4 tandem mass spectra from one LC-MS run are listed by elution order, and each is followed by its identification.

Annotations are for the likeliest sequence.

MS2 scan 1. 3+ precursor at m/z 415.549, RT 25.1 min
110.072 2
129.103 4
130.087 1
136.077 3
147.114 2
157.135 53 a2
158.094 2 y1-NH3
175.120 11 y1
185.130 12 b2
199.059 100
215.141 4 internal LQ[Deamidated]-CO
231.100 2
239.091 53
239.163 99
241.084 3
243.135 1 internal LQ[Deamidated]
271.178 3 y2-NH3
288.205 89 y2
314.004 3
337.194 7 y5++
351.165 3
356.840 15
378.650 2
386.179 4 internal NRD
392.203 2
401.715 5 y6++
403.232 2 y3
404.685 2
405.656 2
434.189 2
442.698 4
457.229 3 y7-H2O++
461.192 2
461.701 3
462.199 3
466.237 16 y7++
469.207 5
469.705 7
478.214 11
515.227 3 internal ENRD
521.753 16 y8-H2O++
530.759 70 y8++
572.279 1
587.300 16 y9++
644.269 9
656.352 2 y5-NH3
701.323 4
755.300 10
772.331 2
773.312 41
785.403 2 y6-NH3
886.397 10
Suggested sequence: ALQ[Deamidated]EENRDLR
Match probability: 0.99

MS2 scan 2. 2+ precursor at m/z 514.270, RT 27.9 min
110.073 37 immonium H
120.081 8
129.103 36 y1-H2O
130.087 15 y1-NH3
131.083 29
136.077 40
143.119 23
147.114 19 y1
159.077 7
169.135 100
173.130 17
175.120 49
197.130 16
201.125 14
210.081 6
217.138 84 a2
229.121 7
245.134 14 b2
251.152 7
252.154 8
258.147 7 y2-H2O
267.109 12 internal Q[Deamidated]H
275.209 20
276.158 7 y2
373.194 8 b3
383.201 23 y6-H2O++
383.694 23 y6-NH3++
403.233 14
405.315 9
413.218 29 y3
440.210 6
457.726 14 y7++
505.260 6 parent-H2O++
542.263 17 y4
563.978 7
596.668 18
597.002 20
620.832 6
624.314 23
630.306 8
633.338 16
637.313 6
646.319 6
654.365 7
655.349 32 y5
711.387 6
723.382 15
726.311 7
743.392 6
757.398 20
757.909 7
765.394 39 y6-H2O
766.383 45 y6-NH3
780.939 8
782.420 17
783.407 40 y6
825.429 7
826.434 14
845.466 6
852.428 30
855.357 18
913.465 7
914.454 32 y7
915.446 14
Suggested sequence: LMQLQ[Deamidated]HEK
Match probability: 0.99

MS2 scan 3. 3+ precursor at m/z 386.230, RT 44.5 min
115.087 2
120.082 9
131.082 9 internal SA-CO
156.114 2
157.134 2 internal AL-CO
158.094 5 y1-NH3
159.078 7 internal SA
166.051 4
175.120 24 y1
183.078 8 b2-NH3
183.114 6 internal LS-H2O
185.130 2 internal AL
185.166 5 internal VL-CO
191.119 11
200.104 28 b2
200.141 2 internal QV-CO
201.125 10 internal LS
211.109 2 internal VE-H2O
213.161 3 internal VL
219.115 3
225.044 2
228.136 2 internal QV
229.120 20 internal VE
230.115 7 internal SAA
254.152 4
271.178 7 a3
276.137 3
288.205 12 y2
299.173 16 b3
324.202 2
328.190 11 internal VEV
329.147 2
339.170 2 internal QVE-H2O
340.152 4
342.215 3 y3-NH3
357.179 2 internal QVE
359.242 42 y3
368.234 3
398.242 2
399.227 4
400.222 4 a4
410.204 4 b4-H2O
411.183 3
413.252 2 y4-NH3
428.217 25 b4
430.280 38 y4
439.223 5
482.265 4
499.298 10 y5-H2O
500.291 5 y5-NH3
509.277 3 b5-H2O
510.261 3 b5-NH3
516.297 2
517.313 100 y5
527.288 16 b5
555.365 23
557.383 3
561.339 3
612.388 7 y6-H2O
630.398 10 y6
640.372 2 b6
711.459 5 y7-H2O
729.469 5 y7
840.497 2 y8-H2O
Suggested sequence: AQVEVLSAALR
Match probability: 0.99

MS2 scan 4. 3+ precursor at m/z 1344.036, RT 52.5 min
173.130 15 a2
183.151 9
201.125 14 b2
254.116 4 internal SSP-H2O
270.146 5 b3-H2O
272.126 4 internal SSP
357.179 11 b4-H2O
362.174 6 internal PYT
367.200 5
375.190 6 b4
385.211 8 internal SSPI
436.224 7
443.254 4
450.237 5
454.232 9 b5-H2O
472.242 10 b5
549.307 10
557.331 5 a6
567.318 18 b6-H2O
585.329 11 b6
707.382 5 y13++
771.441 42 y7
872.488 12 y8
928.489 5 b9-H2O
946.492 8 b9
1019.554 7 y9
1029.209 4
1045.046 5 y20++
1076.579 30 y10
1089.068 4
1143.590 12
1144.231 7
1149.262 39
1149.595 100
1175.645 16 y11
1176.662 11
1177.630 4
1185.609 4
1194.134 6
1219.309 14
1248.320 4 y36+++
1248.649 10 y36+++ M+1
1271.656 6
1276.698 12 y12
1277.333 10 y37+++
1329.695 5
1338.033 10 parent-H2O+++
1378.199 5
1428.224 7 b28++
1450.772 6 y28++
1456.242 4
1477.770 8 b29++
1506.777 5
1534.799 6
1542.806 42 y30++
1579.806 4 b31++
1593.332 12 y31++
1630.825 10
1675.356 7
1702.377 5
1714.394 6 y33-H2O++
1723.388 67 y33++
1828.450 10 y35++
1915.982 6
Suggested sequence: TVSSPIPYTPSPSSSRPISPGLSYASHTVGFTPPTSLTR
Match probability: 0.90

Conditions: Sample origin: Homo sapiens. Cleaved with trypsin. Fragmentation was done with HCD.